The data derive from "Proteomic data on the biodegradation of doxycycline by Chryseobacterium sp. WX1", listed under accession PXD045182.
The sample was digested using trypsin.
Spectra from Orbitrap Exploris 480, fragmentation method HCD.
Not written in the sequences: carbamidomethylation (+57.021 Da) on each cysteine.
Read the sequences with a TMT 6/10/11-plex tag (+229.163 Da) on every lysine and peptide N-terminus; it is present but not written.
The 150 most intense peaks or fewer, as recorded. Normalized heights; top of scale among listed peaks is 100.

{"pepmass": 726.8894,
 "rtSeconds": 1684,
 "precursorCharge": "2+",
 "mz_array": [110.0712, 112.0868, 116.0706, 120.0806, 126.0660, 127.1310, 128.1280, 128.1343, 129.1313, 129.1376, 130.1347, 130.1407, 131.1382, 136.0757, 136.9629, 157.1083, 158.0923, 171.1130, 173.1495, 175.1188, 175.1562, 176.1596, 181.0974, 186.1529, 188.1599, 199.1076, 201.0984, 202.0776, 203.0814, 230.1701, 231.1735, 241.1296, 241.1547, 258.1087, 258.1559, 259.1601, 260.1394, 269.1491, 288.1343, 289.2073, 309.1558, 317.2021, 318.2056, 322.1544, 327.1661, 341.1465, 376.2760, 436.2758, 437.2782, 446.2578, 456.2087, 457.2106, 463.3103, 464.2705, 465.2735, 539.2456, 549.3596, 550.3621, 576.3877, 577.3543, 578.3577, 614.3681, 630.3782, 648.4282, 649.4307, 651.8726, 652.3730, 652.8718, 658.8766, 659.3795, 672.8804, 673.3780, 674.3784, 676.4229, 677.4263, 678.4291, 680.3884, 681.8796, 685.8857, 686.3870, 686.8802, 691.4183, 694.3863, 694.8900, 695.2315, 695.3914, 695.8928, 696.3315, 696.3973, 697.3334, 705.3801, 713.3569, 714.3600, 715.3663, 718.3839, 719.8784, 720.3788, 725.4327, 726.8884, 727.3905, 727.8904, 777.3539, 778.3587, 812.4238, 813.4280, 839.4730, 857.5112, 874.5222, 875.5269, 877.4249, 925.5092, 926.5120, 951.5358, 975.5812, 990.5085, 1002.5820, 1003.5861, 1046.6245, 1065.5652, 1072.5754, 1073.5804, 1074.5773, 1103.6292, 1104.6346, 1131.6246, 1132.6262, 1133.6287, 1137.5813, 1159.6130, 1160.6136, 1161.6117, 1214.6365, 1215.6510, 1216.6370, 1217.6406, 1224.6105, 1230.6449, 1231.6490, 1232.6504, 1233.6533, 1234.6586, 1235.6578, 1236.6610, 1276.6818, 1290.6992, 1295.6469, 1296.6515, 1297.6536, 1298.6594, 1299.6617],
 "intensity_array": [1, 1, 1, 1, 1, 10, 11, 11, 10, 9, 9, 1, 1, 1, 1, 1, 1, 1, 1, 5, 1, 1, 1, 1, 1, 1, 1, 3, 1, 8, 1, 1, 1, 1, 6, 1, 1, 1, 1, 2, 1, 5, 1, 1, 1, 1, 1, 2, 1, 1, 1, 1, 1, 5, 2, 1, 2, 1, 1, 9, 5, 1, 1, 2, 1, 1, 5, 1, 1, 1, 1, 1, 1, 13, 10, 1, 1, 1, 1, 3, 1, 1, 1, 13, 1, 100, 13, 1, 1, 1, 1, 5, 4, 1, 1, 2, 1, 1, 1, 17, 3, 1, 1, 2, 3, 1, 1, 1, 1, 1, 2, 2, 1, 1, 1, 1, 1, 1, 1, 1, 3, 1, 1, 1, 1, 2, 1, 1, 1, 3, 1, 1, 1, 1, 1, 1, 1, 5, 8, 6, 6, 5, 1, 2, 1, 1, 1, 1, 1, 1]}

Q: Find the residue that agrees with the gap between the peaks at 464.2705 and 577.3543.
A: The gap is 113.0838, which matches leucine or isoleucine (L/I), residue mass 113.0841.

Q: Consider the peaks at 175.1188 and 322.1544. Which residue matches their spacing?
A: The difference is 147.0356, which corresponds to methionine (M) with oxidation, residue mass 147.0354.

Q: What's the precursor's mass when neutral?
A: 1451.764 Da [(m/z − 1.00728) × 2].

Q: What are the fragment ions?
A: y1 +R (175.1188), y2 +M[+15.9949] (322.1544), y6 (777.3539), b1 +S (317.2021), b2 +F (464.2705), b3 +I (577.3543), b4 +V (676.4229), b6 +PT (874.5222), b7 +Q (1002.5820), b8 +E (1131.6246), y1-H2O (157.1083), y1-NH3 (158.0923), y2-CH4SO (258.1559), y6-CH4SO (713.3569), y7-CH4SO (812.4238), y8-CH4SO (925.5092), y9-CH4SO (1072.5754), b2-H2O (446.2578), a1 (289.2073), a2 (436.2758), a3 (549.3596), a4 (648.4282), a8 (1103.6292), p-CH4SO(2+) (694.8900), p(2+) (726.8884), Imm-R-NH3 (112.0868), Imm-F (120.0806), whole tag (230.1701), tag reporter (127.1310), tag reporter (128.1280), tag reporter (128.1343), tag reporter (129.1313), tag reporter (129.1376), tag reporter (130.1347), tag reporter (130.1407), tag reporter (131.1382), whole tag M+1 (231.1735), y2-CH4SO M+1 (259.1601), b1 M+1 (318.2056), a2 M+1 (437.2782), b2 M+1 (465.2735), a3 M+1 (550.3621), b3 M+1 (578.3577), a4 M+1 (649.4307), b4 M+1 (677.4263), b4 M+2 (678.4291), y6-CH4SO M+1 (714.3600), y6-CH4SO M+2 (715.3663), b6 M+1 (875.5269)

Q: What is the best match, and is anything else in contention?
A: SFIVPTQEM[+15.9949]R
Probability correct: 99%
Close rivals: none close